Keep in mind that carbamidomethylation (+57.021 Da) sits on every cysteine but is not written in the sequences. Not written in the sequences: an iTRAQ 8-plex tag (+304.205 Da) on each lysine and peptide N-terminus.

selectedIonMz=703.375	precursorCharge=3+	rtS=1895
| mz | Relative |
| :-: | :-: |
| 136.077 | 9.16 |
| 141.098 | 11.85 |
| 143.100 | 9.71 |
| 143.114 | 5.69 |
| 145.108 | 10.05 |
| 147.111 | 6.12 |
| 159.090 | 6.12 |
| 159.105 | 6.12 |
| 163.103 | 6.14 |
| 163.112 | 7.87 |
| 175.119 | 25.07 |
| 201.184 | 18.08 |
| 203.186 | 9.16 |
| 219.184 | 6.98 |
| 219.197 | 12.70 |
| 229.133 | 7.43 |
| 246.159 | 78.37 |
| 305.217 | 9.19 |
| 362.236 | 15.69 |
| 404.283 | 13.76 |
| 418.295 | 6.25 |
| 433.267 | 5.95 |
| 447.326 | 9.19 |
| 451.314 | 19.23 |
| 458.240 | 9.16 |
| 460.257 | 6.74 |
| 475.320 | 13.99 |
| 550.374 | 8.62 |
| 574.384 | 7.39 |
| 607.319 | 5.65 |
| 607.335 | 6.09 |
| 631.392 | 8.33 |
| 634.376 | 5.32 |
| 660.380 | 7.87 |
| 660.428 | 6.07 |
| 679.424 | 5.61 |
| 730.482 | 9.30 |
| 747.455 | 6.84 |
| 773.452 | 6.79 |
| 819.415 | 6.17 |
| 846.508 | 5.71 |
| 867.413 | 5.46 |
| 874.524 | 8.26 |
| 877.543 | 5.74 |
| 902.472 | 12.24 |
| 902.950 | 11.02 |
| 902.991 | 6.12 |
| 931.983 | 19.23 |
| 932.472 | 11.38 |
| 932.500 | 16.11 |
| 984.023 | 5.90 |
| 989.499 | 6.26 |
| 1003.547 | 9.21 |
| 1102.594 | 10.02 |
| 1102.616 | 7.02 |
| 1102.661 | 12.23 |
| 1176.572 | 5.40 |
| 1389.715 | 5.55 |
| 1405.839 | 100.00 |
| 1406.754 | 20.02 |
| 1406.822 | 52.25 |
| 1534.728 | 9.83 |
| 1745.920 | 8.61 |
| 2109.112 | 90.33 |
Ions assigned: 175.12: y1 +R; 246.16: y2 +A; 458.24: y4 +PD; 1534.73: y13; 362.24: b1 +G; 475.32: b2 +I; 574.38: b3 +V; 730.48: b5 +GV; 877.54: b6 +F; 931.98: b14++; 229.13: y2-NH3; 447.33: a2
Best match: GIVGVFETQMQRPDAR, 0.99
Elemental formula: C84[13C]7H150N27[15N]O27S
Matched intensity: 24%
Bond coverage: 8 of 15
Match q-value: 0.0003
Precursor neutral mass: 2107.103 Da
Order not fixed by the main ion series: G4-V5, E7-R12, P13-D14

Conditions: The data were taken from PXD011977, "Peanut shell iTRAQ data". This sample is of Arachis hypogaea origin. Recorded for this sample: run type: fraction series; material: shell; extract: high-pH reversed-phase peptide fraction; itraq channels: mixed treatment conditions. Digestion enzyme: trypsin. The measurements were made on TripleTOF 5600.